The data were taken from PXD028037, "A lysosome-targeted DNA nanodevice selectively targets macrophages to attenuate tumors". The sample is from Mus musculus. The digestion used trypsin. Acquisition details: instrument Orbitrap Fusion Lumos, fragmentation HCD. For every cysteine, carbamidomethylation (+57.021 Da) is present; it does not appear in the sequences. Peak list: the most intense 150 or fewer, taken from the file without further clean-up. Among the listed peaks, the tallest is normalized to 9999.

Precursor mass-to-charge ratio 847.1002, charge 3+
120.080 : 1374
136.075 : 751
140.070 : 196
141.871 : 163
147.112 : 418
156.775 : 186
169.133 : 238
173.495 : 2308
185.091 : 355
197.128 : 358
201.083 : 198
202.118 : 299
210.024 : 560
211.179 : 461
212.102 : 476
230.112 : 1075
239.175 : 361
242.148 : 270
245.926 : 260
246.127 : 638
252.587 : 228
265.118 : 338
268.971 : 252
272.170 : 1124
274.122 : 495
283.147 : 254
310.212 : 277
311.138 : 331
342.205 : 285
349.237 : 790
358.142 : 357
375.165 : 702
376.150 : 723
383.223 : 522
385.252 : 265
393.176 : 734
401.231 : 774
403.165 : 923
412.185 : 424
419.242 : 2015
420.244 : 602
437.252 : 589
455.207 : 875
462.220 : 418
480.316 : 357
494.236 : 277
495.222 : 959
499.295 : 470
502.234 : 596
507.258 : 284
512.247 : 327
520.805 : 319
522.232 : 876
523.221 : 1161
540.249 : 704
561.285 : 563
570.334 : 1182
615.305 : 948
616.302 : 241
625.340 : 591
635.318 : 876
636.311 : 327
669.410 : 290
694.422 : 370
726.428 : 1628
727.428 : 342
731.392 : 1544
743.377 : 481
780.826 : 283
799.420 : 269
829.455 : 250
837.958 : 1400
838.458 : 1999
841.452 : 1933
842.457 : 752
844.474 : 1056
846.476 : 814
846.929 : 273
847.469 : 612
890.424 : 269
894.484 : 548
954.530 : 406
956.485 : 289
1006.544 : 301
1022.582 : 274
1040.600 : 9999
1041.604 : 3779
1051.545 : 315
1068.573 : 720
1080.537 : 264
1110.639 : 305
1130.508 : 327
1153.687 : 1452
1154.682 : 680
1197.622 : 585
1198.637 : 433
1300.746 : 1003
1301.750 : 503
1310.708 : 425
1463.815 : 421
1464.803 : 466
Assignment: CLEVLQASDNVLENLDGVANLPR (confidence 99%)
Formula: C107H179N31O38S
Monoisotopic mass: 2538.2748 Da
Cleavages seen: 17 of 22
From protein: Geranylgeranyl transferase type-2 subunit alpha (Rabggta, Q9JHK4)
Location: 487-509
Taxon: Mus musculus
Observed mass: 2538.279 Da
Order not fixed by the main ion series: C1-L2, A7-N10, P22-R23
Explained peaks: a2 = 246.127, y2 = 272.170, b2 = 274.122, int. LEV = 342.205, a3 = 375.165, y3 = 385.252, b3 = 403.165, y4 = 499.295, b4 = 502.234, y5 = 570.334, b5 = 615.305, y6 = 669.410, y7 = 726.428, y7 iso1 = 727.428, b6 = 743.377, y8 = 841.452, y8 iso1 = 842.457, y9 = 954.530, y10-NH3 = 1051.545, y10 = 1068.573, b10 = 1130.508, y11 = 1197.622, y12 = 1310.708